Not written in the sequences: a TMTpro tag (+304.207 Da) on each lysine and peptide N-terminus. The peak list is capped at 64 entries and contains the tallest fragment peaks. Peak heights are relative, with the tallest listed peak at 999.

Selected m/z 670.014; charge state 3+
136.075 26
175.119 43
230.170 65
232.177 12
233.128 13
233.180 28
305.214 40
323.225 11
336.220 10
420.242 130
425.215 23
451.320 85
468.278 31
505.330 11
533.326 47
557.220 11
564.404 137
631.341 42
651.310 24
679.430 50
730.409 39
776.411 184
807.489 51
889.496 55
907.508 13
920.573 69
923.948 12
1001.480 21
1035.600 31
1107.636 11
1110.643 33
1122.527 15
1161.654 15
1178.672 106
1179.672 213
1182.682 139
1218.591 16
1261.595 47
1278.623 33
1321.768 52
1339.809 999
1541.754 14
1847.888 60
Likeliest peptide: YYVPYGGPRPESYR (confidence 0.90)
Modifications: only the fixed ones | Formula: C88[13C]7H135N21[15N]2O25 | Calculated monoisotopic mass: 2007.0175 Da | Bonds covered: 6 of 13 | From protein: Trehalase (Treh, Q9JLT2) | Position in protein: 275-288 | Species: Mus musculus | Neutral mass: 2007.020 Da
Assigned peaks: immonium Y = 136.08, y1 = 175.12, intact tag = 305.21, y3 = 425.22, b1 = 468.28, b2 = 631.34, y5 = 651.31, b3 = 730.41, y9-NH3 = 1001.48, y11-NH3 = 1261.60, y11 = 1278.62

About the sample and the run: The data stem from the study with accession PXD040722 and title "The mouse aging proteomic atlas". The sample was taken from Mus musculus. Sample conditions: strain: C57BL/6J; genotype: wild type; mixed in run: ages 6, 15, 24 and 30 months. Peptides were produced with trypsin as the protease. Instrument: Orbitrap Fusion Lumos.